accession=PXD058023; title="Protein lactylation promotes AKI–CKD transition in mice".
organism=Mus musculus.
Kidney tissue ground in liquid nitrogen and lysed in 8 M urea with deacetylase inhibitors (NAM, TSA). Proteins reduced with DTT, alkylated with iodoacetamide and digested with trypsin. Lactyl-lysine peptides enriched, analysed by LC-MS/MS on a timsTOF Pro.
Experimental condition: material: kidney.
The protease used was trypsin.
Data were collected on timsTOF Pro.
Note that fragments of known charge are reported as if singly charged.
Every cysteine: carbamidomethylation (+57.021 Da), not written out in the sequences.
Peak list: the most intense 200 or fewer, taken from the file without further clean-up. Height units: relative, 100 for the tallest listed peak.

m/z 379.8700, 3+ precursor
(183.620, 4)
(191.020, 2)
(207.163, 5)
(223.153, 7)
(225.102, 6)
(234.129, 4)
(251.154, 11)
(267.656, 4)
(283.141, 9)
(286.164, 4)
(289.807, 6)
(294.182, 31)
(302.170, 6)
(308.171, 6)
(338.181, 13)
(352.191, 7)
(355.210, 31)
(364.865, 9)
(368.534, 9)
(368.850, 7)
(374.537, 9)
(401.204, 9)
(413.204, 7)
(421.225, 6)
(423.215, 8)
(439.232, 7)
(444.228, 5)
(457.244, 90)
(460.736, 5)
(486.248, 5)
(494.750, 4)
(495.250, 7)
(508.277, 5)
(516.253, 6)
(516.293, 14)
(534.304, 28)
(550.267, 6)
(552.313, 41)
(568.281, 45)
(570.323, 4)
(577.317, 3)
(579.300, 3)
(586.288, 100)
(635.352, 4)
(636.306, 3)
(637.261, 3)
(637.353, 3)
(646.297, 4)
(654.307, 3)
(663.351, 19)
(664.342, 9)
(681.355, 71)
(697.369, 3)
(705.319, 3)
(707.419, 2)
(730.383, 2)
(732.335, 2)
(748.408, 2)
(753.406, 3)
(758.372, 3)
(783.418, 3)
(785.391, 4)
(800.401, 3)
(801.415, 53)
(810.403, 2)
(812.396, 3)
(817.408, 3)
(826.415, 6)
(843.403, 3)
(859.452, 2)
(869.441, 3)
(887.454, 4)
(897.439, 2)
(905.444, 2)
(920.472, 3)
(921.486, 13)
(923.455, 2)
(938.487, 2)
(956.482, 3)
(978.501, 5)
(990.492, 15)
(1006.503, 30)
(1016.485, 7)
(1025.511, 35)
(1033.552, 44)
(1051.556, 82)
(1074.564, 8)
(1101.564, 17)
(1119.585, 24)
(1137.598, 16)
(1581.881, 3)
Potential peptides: {"IHSK[+86.0368]EYFK": 0.90}
Modified residues: hydroxyisobutyrylation on K4; Calculated monoisotopic mass: 1136.5866 Da; Share of listed intensity explained: 47%; Bonds covered: 5 of 7; Protein match: Xaa-Pro dipeptidase (Pepd, Q11136); Residues: 111-118; Neutral mass: 1136.588 Da; Residues whose order the peaks leave open: I1-H2, F7-K8
Fragment assignments:
| m/z | ion |
|---|---|
| 586.288 | y4+ |
| 457.244 | y3+ |
| 681.355 | b5+ |
| 568.281 | y4-H2O+ |
| 552.313 | b4+ |
| 294.182 | y2+ |
| 1006.503 | y7-H2O+ |
| 534.304 | b4-H2O+ |
| 663.351 | b5-H2O+ |
| 1137.598 | precursor+ |
| 338.181 | b3+ |
| 251.154 | b2+ |
| 223.153 | a2+ |
| 439.232 | y3-H2O+ |
| 826.415 | b6-H2O+ |
| 302.170 | internal SK[+86.0368] |
| 444.228 | y6++ |
| 887.454 | y6+ |
| 267.656 | b4-H2O++ |
| 869.441 | y6-H2O+ |